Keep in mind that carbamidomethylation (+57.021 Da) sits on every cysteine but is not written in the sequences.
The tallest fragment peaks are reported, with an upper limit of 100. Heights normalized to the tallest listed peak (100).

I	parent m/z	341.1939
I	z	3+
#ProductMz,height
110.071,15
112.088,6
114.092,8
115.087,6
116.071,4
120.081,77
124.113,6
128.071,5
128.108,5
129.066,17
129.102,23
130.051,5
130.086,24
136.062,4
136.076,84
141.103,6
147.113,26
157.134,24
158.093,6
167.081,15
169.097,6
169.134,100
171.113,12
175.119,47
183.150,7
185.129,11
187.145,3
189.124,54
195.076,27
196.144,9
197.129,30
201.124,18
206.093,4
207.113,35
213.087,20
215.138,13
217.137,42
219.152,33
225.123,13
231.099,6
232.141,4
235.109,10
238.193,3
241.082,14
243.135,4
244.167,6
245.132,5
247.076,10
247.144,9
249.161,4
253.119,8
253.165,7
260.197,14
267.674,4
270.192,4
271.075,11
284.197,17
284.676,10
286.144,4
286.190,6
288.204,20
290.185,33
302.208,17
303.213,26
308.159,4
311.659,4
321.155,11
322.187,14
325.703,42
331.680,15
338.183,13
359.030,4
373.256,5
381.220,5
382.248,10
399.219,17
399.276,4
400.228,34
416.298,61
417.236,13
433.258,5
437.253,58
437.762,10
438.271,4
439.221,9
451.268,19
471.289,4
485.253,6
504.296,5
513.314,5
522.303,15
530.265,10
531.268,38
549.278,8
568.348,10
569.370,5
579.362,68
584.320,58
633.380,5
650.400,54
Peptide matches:
#1 EELAYLRK	99%
Elemental formula: C46H76N12O14
Precursor error: -0.5 ppm
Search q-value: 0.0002
Measured neutral mass: 1020.560 Da
Ion assignments: y1 at 147.113, y2 at 303.213, y3 at 416.298, y4 at 579.362, y4++ at 290.185, y5 at 650.400, y5++ at 325.703, y6++ at 382.248, y1-H2O at 129.102, y1-NH3 at 130.086, y2-NH3 at 286.190, y3-NH3 at 399.276, y7-H2O++ at 437.762, b2-H2O at 241.082, a2 at 231.099, internal-YLR at 433.258, internal-AYLR at 504.296, Imm-R-NH3 at 112.088, Imm-Y at 136.076

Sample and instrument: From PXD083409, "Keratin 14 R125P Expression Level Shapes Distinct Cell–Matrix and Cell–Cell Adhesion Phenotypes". Organism: Homo sapiens. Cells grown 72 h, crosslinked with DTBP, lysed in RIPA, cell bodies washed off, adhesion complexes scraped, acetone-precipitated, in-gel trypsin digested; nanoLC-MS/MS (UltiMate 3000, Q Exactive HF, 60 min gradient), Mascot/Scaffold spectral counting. Sample details: material: integrin adhesion complexes from keratinocytes; time: 72 h culture; extract: DTBP-crosslinked integrin adhesion complex isolation, in-gel trypsin digestion. Protein cleavage by trypsin. Run on Q Exactive HF.